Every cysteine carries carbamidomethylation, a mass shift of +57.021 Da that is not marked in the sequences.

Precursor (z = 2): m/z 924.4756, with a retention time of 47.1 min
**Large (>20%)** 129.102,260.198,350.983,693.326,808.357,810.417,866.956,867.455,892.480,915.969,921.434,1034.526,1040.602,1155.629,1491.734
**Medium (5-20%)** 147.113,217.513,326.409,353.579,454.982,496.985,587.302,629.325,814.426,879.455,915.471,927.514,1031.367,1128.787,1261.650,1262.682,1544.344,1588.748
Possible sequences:
1) DLKTENLLLDGNM[+15.9949]DIK (0.99)
Formula: C78H134N20O29S
Calculated monoisotopic mass: 1846.9346 Da
Error: +1.1 ppm
Intensity explained: 86%
Bonds covered: 10 of 15
Organism: Homo sapiens
Observed mass: 1846.937 Da
Labelled peaks:
129.102,y1-18
147.113,y1
260.198,y2
587.302,b5
629.325,y6-64
693.326,y6
808.357,y7
810.417,y14^2+
814.426,b7
866.956,y15^2+
867.455,y15^2+ isotope
892.480,prec-64^2+
915.471,prec-18^2+
915.969,prec-17^2+
921.434,y8
927.514,b8
1034.526,y9
1040.602,b9
1155.629,b10
1261.650,y11
1491.734,y13
1588.748,b14

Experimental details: The sample under study is from Homo sapiens. Protease used: trypsin. Fragmented by HCD.